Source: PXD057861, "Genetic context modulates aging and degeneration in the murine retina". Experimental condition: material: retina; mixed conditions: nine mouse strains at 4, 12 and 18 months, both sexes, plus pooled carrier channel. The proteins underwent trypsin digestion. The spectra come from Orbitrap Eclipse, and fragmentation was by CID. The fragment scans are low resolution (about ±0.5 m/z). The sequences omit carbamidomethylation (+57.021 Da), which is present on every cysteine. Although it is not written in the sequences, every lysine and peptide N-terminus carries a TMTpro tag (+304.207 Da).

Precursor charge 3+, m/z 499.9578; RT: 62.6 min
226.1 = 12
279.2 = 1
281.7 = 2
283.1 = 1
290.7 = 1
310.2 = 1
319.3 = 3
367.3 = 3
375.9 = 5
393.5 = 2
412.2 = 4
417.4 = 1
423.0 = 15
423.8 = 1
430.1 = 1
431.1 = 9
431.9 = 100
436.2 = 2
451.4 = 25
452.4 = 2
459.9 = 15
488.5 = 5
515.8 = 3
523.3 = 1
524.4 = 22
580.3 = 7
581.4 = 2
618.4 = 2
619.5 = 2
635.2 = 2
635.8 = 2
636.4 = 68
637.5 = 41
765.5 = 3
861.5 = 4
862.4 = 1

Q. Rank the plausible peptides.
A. MSLPQGEK (99%)

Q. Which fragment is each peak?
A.
- 451.4: y1 +K
- 226.1: y1++
- 580.3: y2 +E
- 319.3: y3++ +G
- 765.5: y4 +Q
- 431.9: y5++ +P
- 488.5: y6++ +L
- 636.4: b3 +MSL
- 367.3: b4++ +P
- 861.5: b5 +Q
- 459.9: b6++ +G
- 524.4: b7++ +E
- 618.4: b3-H2O
- 452.4: y1 13C
- 581.4: y2 13C
- 862.4: b5 13C

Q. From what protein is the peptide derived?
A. Glutamine synthetase (Glul, P15105), residues 18 to 25; it is shared, with other genes numbering 2.

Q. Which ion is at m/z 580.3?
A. m/z 580.3: y2, the last 2 residues (EK), charge 1+.

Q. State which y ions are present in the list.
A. y1, y2, y3, y4, y5 and y6.